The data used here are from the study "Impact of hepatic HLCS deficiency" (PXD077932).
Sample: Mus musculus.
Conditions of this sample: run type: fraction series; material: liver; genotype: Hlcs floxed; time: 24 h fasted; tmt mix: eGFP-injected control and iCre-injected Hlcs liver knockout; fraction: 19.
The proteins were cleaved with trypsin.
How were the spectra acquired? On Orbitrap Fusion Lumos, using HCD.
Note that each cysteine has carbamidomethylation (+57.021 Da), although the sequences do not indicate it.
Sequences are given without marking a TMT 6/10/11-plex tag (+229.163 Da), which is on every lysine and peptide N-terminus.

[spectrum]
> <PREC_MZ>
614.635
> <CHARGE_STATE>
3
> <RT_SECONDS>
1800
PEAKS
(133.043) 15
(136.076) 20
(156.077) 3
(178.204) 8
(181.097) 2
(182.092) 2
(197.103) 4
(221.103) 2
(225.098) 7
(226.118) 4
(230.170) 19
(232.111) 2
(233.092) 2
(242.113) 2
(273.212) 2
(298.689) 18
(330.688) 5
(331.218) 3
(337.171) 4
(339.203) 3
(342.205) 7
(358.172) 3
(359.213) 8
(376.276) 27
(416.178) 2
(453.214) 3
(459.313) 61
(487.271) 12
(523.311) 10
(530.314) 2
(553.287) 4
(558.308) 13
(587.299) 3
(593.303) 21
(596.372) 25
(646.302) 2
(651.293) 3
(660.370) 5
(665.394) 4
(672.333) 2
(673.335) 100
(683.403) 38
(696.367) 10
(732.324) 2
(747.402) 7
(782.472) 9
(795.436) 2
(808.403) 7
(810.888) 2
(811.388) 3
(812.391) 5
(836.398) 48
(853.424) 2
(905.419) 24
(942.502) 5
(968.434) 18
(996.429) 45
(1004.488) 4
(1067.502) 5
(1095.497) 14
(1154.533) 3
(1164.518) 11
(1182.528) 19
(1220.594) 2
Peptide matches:
- EQADYCVSHM[+15.9949]K [99%]
Chemical formula: C72[13C]8H126N18[15N]2O25S2
Calculated monoisotopic mass: 1840.8854 Da
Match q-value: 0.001
Species: Mus musculus
Explained peaks: 133.043 immonium C(cam), 136.076 immonium Y, 197.103 int. SH-CO, 225.098 int. SH, 230.170 cleaved tag, 298.689 y3-CH4SO++, 330.688 y3++, 331.218 a1, 359.213 b1, 376.276 y1, 459.313 y2-CH4SO, 487.271 b2, 523.311 y2, 530.314 a3, 558.308 b3, 593.303 precursor-CH4SO+++, 596.372 y3-CH4SO, 651.293 b9-H2O++, 660.370 y3, 673.335 b4, 683.403 y4-CH4SO, 747.402 y4, 782.472 y5-CH4SO, 808.403 a5, 836.398 b5, 942.502 y6-CH4SO, 968.434 a6, 996.429 b6, 1067.502 a7, 1095.497 b7, 1154.533 a8, 1164.518 b8-H2O, 1182.528 b8, 1220.594 y8-CH4SO